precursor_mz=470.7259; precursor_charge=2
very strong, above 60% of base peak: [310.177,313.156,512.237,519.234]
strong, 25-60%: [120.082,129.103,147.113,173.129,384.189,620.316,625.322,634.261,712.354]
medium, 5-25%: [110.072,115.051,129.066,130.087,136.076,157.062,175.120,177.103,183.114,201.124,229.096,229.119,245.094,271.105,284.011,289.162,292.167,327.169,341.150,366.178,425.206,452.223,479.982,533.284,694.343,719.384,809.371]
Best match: GGNSLSDYK
Match probability: 99%
Mods: none | Elemental formula: C39H61N11O16 | Error: +7.9 ppm | Share of listed intensity explained: 49% | Protein match: Protein-arginine deiminase type-1 (PADI1, Q9ULC6) | Position in protein: 218-226 | Taxon: Homo sapiens | Measured neutral mass: 939.437 Da
Assigned peaks:
310.18 → y2
512.24 → y4
625.32 → y5
712.35 → y6
129.10 → y1-H2O
147.11 → y1
173.13 → SL-CO internal
115.05 → b2
130.09 → y1-NH3
425.21 → y3
809.37 → y7-NH3
136.08 → imm Y
292.17 → y2-H2O
201.12 → SL internal
229.10 → b3
694.34 → y6-H2O
183.11 → SL-H2O internal

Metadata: The analysed material came from Homo sapiens. Proteins were proteolysed with trypsin. Method used for fragmentation: HCD.